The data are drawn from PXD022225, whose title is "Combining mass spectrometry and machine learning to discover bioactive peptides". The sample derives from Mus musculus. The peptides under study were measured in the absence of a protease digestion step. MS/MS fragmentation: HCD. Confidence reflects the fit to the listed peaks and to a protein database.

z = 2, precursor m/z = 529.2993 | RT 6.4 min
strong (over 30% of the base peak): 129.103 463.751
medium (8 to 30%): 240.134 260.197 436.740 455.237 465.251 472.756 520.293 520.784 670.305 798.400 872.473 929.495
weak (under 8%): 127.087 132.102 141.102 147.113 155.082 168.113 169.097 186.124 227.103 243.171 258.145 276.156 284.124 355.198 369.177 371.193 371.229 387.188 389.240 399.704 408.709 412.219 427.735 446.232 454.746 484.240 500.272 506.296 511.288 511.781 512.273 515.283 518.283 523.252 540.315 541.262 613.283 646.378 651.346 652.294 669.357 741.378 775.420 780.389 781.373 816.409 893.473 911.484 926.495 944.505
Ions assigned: y(1) +L = 132.10, y(2) +K = 260.20, y(3) +E = 389.24, y(4) +E = 518.28, y(5) +K = 646.38, y(6) +E = 775.42, y(7) +P = 872.47, y(7)++ = 436.74, y(8) +G = 929.50, y(8)++ = 465.25, b(2) +KG = 186.12, b(4) +PE = 412.22, b(5) +K = 540.32, b(6) +E = 669.36, b(7) +E = 798.40, b(7)++ = 399.70, b(8) +K = 926.50, b(8)++ = 463.75, y(2)-NH3 = 243.17, y(3)-H2O = 371.23, y(4)-H2O = 500.27, y(7)-H2O++ = 427.74, y(8)-H2O = 911.48, b(2)-H2O = 168.11, b(2)-NH3 = 169.10, b(6)-H2O = 651.35, b(7)-H2O = 780.39, b(7)-NH3 = 781.37, b(8)-H2O++ = 454.75, b(8)-NH3++ = 455.24, precursor-H2O++ = 520.29, precursor-NH3++ = 520.78, internal GP-CO = 127.09, internal GP = 155.08, internal PE = 227.10, internal EK-H2O = 240.13, internal EK = 258.15, internal GPE = 284.12, internal PEK = 355.20, internal EKE-H2O = 369.18, internal EKE = 387.19, internal PEKE = 484.24, internal KEEK = 515.28, internal PEKEE = 613.28, internal PEKEEK = 741.38
First choice: KGPEKEEKL
Conf.: almost certain, 99%
Modified residues: none
Molecular formula: C46H80N12O16
Theoretical neutral mass: 1056.5815 Da
Matched intensity: 65%
Bonds covered: 8 of 8
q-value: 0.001
Protein match: Nicotinamide N-methyltransferase (Nnmt, O55239)
Location: 123-131
Taxon: Mus musculus
Measured neutral mass: 1056.584 Da
Residues whose order the peaks leave open: none